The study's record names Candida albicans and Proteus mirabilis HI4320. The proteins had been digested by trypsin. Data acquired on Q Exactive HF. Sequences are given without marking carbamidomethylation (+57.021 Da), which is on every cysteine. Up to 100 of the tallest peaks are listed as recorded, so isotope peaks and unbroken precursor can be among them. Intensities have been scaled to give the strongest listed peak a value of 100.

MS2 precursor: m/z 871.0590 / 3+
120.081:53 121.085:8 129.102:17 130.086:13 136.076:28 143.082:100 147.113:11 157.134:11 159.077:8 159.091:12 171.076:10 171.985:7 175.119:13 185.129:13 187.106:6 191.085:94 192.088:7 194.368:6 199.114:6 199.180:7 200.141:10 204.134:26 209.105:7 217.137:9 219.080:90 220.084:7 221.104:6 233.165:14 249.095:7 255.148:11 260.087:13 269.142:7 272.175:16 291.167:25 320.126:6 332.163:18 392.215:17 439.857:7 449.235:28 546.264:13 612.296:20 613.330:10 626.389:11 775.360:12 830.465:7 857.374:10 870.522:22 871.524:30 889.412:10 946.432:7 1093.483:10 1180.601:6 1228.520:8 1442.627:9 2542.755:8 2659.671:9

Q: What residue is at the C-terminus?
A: Lysine, K.

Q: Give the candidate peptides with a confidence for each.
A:
1. SMIASGDFIEHACVFGNYYGTSGK: 99%

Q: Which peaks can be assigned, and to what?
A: 120.081 imm. F | 121.085 imm. F isotope | 129.102 y1-H2O+ | 130.086 y1-NH3+ | 136.076 imm. Y | 147.113 y1+ | 157.134 internal IA-CO | 159.077 internal AS | 185.129 internal IA | 187.106 y2-NH3+ | 191.085 a2+ | 192.088 a2+ isotope | 204.134 y2+ | 209.105 internal HA | 219.080 b2+ | 220.084 b2+ isotope | 260.087 internal SGD | 291.167 y3+ | 320.126 internal GDF | 332.163 b3+ | 392.215 y4+ | 449.235 y5+ | 612.296 y6+ | 775.360 y7+ | 889.412 y8+ | 946.432 y9+ | 1093.483 y10+

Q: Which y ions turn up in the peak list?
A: y1, y2, y3, y4, y5, y6, y7, y8, y9 and y10.

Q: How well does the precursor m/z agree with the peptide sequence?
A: Theory gives m/z 871.0579; the error is then +1.2 ppm.